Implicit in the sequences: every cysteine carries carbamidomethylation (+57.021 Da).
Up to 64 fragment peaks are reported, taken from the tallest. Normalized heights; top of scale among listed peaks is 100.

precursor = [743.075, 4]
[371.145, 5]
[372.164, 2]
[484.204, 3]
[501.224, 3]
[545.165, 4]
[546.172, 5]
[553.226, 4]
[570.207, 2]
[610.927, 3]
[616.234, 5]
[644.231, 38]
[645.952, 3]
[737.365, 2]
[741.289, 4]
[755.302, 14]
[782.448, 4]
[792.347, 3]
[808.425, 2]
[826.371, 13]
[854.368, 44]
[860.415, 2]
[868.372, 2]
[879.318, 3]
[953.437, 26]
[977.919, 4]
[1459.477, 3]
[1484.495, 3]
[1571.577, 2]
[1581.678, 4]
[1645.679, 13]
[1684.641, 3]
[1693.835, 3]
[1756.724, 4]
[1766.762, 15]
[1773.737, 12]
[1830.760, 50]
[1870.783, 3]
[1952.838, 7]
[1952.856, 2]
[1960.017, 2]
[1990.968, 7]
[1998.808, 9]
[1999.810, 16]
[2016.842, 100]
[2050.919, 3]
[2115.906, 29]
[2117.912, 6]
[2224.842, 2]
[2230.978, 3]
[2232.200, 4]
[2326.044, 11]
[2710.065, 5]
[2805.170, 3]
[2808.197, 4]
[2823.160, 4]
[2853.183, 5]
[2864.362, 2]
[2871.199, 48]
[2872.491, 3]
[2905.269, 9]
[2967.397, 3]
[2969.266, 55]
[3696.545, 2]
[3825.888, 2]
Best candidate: VPGDDCPLVWGQCSHCFHM(ox)HCILK (90%)
Theoretical neutral mass: 2968.2700 Da
Explained intensity: 72%
Cleavages seen: 10 of 23
Observed mass: 2968.271 Da
Order not fixed by the main ion series: V1-D5, C13-I22
Matched peaks:
[371.145, 5] unknown
[372.164, 2] int WGQ
[484.204, 3] b5
[501.224, 3] unknown
[545.165, 4] int PGDDC
[546.172, 5] unknown
[553.226, 4] unknown
[570.207, 2] unknown
[610.927, 3] y14^3+
[616.234, 5] a6
[644.231, 38] b6
[645.952, 3] unknown
[737.365, 2] unknown
[741.289, 4] b7
[755.302, 14] unknown
[782.448, 4] unknown
[792.347, 3] unknown
[808.425, 2] unknown
[826.371, 13] a8
[854.368, 44] b8
[860.415, 2] unknown
[868.372, 2] unknown
[879.318, 3] unknown
[953.437, 26] b9
[977.919, 4] unknown
[1459.477, 3] unknown
[1484.495, 3] unknown
[1571.577, 2] unknown
[1581.678, 4] y12-CH4SO
[1645.679, 13] y12
[1684.641, 3] unknown
[1693.835, 3] unknown
[1756.724, 4] y13-NH3
[1766.762, 15] y14-CH4SO
[1773.737, 12] y13
[1830.760, 50] y14
[1870.783, 3] unknown
[1952.838, 7] y15-CH4SO
[1952.856, 2] unknown
[1960.017, 2] unknown
[1990.968, 7] unknown
[1998.808, 9] unknown
[1999.810, 16] y15-NH3
[2016.842, 100] y15
[2050.919, 3] unknown
[2115.906, 29] y16
[2117.912, 6] unknown
[2224.842, 2] unknown
[2230.978, 3] unknown
[2232.200, 4] unknown
[2326.044, 11] y18
[2710.065, 5] b22
[2805.170, 3] b23-H2O
[2808.197, 4] unknown
[2823.160, 4] b23
[2853.183, 5] y23-NH3
[2864.362, 2] unknown
[2871.199, 48] unknown
[2872.491, 3] unknown
[2905.269, 9] unknown
[2967.397, 3] unknown
[2969.266, 55] prec
[3696.545, 2] unknown
[3825.888, 2] unknown

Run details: The specimen is from Mus musculus. The sample: treatment: proximity-dependent biotinylation of Lima1 interactors; extract: anti-biotin antibody enrichment of biotinylated peptides. Peptides were produced with trypsin as the protease. Note that the instrument was timsTOF Pro. Fragment m/z values are singly charged equivalents where a charge could be assigned, and as recorded otherwise.